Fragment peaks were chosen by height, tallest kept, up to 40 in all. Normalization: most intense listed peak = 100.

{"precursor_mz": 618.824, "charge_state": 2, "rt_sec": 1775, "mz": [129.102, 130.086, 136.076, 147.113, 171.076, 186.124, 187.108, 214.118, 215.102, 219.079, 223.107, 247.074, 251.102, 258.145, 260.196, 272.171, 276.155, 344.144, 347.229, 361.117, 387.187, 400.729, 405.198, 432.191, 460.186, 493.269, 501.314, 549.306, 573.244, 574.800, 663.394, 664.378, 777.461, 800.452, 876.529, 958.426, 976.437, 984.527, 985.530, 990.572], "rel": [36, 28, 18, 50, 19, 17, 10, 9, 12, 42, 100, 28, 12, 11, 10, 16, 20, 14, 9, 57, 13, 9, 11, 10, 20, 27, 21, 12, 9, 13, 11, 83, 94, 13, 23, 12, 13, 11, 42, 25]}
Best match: DMNVIYTKPR, 99%
Calculated monoisotopic mass: 1235.6332 Da
Measured neutral mass: 1235.633 Da
Ion assignments: 272.171 [y(2)], 501.314 [y(4)], 664.378 [y(5)], 777.461 [y(6)], 876.529 [y(7)], 990.572 [y(8)], 247.074 [b(2)], 361.117 [b(3)], 460.186 [b(4)], 219.079 [a(2)], 432.191 [a(4)], 186.124 [NV-CO internal], 214.118 [NV internal], 136.076 [imm(Y)]
Likely also present: SYGGAHIAMSIK/2 at m/z 617.82, with 147.113 [y(1)], 251.102 [b(2)], 260.196 [y(2)], 347.229 [y(3)], 549.306 [y(5)], 573.244 [b(6)], 984.527 [y(10)]

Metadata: Recorded for this sample: organism: Metallosphaera javensis; material: whole cells; treatment: none (host monoculture). Peptides were produced with trypsin as the protease. Precursors were fragmented using HCD; instrument: Orbitrap Exploris 480.